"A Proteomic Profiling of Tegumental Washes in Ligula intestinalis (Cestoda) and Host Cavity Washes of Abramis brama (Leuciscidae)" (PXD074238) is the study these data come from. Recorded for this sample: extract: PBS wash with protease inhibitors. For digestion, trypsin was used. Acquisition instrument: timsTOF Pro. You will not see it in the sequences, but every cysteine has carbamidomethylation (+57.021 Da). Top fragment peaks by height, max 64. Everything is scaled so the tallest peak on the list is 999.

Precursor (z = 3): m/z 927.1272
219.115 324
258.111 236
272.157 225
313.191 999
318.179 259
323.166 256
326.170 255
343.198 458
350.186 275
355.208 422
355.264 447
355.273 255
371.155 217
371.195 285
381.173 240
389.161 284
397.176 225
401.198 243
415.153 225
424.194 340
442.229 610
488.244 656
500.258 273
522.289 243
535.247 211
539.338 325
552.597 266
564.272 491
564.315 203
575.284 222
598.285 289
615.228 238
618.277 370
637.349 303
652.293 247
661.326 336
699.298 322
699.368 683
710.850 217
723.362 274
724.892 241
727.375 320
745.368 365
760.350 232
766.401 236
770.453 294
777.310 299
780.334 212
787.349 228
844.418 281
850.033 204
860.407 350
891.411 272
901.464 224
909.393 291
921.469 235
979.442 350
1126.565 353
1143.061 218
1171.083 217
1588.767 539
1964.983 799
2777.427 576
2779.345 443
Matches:
- ALQESSEAYLVGLFEDTNLCAIHAK (0.90)
Mods: only the fixed ones
Calculated monoisotopic mass: 2778.3534 Da
Bond coverage: 9 of 24
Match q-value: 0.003
Peptide ends: one end was not made by the enzyme
Order taken from the database: A1-Q3, S5-Y9, L13-L19, A21-I22, H23-K25
Fragment ions: 355.208: y3, 539.338: y5, 699.368: y6, 350.186: y6^2, 766.401: y13^2, 1588.767: y14, 844.418: y15^2, 313.191: b3, 442.229: b4, 979.442: b9, 598.285: b6-H2O, 921.469: prec-NH3^3, 371.195: internal LQE